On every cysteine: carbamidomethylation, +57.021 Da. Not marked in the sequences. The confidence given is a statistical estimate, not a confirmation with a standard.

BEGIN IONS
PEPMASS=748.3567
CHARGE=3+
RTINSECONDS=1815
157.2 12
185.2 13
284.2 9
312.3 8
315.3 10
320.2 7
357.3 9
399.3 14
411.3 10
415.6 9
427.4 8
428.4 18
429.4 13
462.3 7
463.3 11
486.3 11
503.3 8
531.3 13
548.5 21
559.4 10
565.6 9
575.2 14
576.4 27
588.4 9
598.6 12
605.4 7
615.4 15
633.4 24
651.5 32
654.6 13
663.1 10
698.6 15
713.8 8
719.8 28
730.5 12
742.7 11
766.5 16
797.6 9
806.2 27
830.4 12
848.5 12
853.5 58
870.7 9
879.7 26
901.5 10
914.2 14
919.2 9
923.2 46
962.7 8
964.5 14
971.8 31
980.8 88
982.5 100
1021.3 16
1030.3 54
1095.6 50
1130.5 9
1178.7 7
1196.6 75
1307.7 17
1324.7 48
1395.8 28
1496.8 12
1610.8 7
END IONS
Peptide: SPVDSFNTAQTLESDGQKYR (prob. 0.99)
Modified residues: none; Calculated mass: 2242.0502 Da; Intensity explained: 77%; Precursor neutral mass: 2242.048 Da
Annotation:
157.2: a2 or y1-H2O
185.2: b2
284.2: b3
320.2: y2-H2O
399.3: b4
427.4: y7++
486.3: b5
548.5: y9++
575.2: b11++
576.4: y4-H2O
605.4: a6
633.4: b6 or y5-H2O
651.5: y5
663.1: y11++
698.6: y12++
730.5: b14-H2O++ or b7-NH3
742.7: precursor-H2O+++
766.5: y6
806.2: y14++
830.4: b8-H2O
848.5: b8
853.5: y7
870.7: y15-H2O++
879.7: y15++
901.5: b9-H2O
914.2: y16-H2O++
923.2: y16++
964.5: y8-H2O
980.8: y17++
982.5: y8
1030.3: y18++
1095.6: y9
1130.5: b11-H2O
1178.7: y10-H2O
1196.6: y10
1307.7: y11-NH3
1324.7: y11
1395.8: y12
1496.8: y13
1610.8: y14

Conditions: Enzyme used for proteolysis: trypsin. Instrument: Orbitrap Fusion Lumos. Expect fragment mass errors of up to 0.5 m/z.